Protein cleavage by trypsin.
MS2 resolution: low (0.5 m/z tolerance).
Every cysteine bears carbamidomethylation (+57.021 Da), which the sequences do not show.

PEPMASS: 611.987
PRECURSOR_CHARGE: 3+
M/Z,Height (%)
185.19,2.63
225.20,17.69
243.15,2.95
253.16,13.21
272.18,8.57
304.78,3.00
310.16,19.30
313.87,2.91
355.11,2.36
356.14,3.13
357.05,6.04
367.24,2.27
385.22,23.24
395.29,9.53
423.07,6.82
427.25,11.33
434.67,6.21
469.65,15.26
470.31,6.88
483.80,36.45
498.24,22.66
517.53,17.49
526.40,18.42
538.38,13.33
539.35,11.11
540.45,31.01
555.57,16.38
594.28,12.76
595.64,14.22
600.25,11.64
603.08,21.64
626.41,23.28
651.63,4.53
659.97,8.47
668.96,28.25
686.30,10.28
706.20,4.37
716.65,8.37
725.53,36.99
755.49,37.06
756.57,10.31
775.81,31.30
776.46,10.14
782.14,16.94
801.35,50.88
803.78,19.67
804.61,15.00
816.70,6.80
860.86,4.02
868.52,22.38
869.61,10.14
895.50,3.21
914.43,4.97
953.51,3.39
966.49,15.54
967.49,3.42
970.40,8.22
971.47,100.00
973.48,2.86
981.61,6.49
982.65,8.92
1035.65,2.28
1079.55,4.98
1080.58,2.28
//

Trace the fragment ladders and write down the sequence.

The neutral mass calculated from the precursor m/z 611.987 and charge 3+ is 1832.939 Da.

y ladder, starting at 19.018 for water plus a proton, read from the C-terminus:
y? 185.19: +166.17 = residues not identified by this step
y? 272.18: +86.99 = S
y? 385.22: +113.04 = L/I
y? 498.24: +113.02 = L/I
y? 626.41: +128.17 = K/Q
y? 755.49: +129.08 = E
y? 868.52: +113.03 = L/I
y? 981.61: +113.09 = L/I
MH+ minus the last y ion: 852.34 = residues not identified by this step

b-ion ladder, read starting at the N-terminus, from a single proton (1.007):
b? 706.20: +705.19 = residues not identified by this step
b? 966.49: +260.29 = a gap consistent with E + M, or F + L/I, or L/I + M(+15.99), or P + Y
b? 1079.55: +113.06 = L/I

Between the cleavages of b 706.20 and y 981.61, by the precursor mass: 147.14 = F

Together the steps give [705.19 Da]FLLE(K/Q)LLS[166.17 Da], with each open stretch written as its mass. Leu and Ile weigh the same, so both are written L.

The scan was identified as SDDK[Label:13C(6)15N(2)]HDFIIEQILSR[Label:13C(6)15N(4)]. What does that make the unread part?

The gap of 705.19 is SDDK[Label:13C(6)15N(2)]HD, calculated 705.281.
The gap of 166.17 is R[Label:13C(6)15N(4)], calculated 166.109.
Whole peptide: calculated 1832.939 Da, measured 1832.939.

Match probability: 99%
Marked peaks:
755.49	y6
725.53	b12^2
483.80	b8^2
540.45	b9^2
668.96	b11^2
626.41	y5
385.22	y3
498.24	y4
868.52	y7
782.14	b13^2
966.49	b8
427.25	b7^2
756.57	y6+i
869.61	y7+i
272.18	y2
659.97	b11-H2O^2
981.61	y8
434.67	y7^2
1079.55	b9
706.20	b6
967.49	b8+i
313.87	y5^2
185.19	y1
1080.58	b9+i
367.24	y3-H2O